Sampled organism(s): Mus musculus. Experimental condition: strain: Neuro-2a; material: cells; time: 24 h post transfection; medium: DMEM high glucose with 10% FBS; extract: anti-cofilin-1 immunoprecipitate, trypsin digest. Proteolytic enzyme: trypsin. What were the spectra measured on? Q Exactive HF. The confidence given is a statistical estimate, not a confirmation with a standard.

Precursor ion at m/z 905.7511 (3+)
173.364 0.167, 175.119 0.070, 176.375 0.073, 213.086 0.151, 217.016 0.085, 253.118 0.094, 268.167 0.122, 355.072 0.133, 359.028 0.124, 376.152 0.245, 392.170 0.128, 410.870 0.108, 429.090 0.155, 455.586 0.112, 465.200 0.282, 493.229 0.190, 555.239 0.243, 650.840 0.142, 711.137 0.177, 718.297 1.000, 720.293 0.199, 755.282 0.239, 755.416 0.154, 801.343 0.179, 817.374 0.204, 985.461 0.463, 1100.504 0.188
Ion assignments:
175.12,y1 +R
392.17,y3 +C(cam)G
555.24,y4 +Y
718.30,y5 +Y
817.37,y6 +V
985.46,y8 +PA
493.23,y8^2
1100.50,y9 +D
213.09,int. DP
268.17,int. PAV
ID: SSSTVYM(ox)VLNSLTSEDPAVYYC(cam)GR, probability 90%
Modified residues: oxidation on M7 and carbamidomethylation on C22
Calculated monoisotopic mass: 2714.2204 Da
Share of listed intensity explained: 51%
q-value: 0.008
Organism: Mus musculus
Observed mass: 2714.231 Da